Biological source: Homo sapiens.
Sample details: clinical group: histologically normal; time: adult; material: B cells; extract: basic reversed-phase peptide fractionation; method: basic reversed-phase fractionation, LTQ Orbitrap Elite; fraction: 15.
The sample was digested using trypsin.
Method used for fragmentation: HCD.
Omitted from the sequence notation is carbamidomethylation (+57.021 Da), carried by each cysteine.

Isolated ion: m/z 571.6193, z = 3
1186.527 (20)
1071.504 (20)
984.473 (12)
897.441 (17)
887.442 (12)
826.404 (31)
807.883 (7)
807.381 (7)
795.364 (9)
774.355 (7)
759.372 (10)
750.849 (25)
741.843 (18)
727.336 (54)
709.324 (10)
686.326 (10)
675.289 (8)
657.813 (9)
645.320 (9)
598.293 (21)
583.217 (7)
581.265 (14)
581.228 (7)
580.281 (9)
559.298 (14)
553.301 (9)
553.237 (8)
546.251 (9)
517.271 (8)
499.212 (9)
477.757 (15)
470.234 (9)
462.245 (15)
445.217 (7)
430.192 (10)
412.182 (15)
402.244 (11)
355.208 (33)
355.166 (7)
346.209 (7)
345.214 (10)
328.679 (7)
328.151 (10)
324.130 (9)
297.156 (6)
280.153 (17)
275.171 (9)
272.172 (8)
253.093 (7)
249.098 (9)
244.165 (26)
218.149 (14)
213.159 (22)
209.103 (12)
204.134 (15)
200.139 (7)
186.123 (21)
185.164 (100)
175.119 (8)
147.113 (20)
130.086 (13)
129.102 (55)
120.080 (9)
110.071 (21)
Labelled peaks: {"147.113": "y1", "218.149": "y2", "355.208": "y3", "470.234": "y4", "598.293": "y5", "727.336": "y6", "826.404": "y7", "897.441": "y8", "984.473": "y9", "1071.504": "y10", "1186.527": "y11", "657.813": "y12++", "686.326": "y13++", "750.849": "y14++", "213.159": "b2", "887.442": "b9", "129.102": "y1-H2O", "130.086": "y1-NH3", "200.139": "y2-H2O", "580.281": "y5-H2O", "581.265": "y5-NH3", "709.324": "y6-H2O", "355.166": "y6-H2O++", "741.843": "y14-H2O++", "185.164": "a2", "186.123": "GK internal", "209.103": "HA internal", "253.093": "DH internal", "324.130": "DHA internal", "430.192": "EGKN(+0.98) internal", "110.071": "imm. H"}
Ranked matches: {"VIEGKN(+0.98)SSAVEQDHAK": "confident, 99%"}
Monoisotopic mass: 1711.8377 Da
Intensity explained: 66%
From protein: CDKN2A-interacting protein (CDKN2AIP, Q9NXV6)
Location: 145-160
Species: Homo sapiens
Observed mass: 1711.836 Da
Order not shown by the fragments: V1-I2